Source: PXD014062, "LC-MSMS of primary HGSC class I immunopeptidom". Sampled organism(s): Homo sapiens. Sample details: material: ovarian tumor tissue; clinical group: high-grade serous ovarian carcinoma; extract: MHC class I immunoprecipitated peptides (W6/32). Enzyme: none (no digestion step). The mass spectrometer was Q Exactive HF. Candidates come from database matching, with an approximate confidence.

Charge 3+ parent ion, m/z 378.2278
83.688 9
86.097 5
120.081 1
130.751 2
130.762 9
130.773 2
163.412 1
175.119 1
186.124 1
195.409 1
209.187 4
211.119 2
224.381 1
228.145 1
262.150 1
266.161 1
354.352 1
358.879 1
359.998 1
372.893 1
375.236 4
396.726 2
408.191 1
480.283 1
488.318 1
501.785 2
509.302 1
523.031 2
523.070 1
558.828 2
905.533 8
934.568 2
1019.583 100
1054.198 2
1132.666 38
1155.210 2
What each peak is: 86.097: imm. L/I, 120.081: imm. F, 211.119: b2-NH3, 228.145: b2, 266.161: b4(2+), 375.236: y3, 488.318: y4, 905.533: y7, 1132.666: precursor
Likeliest peptide: ARFRNISRI
Confidence: 0.90
Calculated monoisotopic mass: 1131.6625 Da
Share of listed intensity explained: 28%
Order not fixed by the main ion series: A1-R2, F3-R4, S7-I9